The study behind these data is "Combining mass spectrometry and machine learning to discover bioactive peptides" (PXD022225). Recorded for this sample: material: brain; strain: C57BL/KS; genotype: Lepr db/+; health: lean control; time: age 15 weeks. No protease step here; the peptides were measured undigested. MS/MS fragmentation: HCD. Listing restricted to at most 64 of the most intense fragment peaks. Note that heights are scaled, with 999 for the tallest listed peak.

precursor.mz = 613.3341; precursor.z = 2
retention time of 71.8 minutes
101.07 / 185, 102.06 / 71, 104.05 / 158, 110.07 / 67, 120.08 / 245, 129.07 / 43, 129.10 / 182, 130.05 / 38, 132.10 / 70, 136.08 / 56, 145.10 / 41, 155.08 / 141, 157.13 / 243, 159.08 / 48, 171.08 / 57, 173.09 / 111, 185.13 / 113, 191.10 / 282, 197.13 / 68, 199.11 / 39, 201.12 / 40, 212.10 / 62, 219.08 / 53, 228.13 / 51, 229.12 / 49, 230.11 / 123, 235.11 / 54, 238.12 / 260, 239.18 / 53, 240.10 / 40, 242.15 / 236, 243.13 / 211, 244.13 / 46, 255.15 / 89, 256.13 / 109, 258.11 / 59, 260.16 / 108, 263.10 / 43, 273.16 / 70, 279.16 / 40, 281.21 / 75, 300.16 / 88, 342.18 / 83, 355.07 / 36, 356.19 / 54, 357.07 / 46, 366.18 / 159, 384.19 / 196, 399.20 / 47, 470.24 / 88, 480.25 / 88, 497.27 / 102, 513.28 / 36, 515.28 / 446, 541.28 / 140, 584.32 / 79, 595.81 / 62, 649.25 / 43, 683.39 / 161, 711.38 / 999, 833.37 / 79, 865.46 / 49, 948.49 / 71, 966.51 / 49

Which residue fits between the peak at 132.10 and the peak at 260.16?
Observed difference: 128.06. Matching residue: glutamine (Q). Residue mass: 128.06.

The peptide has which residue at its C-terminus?
Residue: leucine or isoleucine (L/I).

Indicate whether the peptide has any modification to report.
No, none to report.

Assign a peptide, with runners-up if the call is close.
PPFGAAAVPGTQL - 0.99

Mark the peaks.
ion	m/z
y1	132.10
y2	260.16
y5	515.28
b3	342.18
b4	399.20
b5	470.24
b6	541.28
b8	711.38
b10	865.46
b11	966.51
y2-H2O	242.15
y2-NH3	243.13
y5-H2O	497.27
b11-H2O	948.49
a6	513.28
a8	683.39
int PGT-H2O	238.12
int PGT	256.13
int PGTQ	384.19
imm(Q)	101.07
imm(F)	120.08

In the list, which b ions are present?
b3, b4, b5, b6, b8, b10 and b11.